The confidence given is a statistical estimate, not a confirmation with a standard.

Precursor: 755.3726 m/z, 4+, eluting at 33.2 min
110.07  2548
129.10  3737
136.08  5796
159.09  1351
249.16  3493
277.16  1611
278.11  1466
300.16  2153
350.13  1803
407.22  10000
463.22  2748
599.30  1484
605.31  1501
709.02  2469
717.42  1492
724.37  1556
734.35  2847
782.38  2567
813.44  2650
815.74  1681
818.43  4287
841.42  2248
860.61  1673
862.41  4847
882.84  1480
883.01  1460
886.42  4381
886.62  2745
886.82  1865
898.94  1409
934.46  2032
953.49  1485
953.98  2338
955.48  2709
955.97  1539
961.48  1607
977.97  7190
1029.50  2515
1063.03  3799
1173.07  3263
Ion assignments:
129.10,y1-H2O
136.08,Y immonium
605.31,b5
717.42,y6
734.35,b6
818.43,y14++
862.41,b7
961.48,b8
1029.50,y18++
Assignment: DGRYIEQVGSYDPMKEGVNYTINLEK
Estimated probability: 60%

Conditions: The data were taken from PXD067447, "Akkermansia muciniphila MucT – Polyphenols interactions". The sample analysed here came from Akkermansia muciniphila ATCC BAA-835. Sample details: strain: MucT (ATCC BAA-835); material: cells; medium: basal medium; treatment: vehicle control; time: 21 h. Proteolysis was carried out with trypsin. Acquisition details: instrument Orbitrap Exploris 480, fragmentation HCD.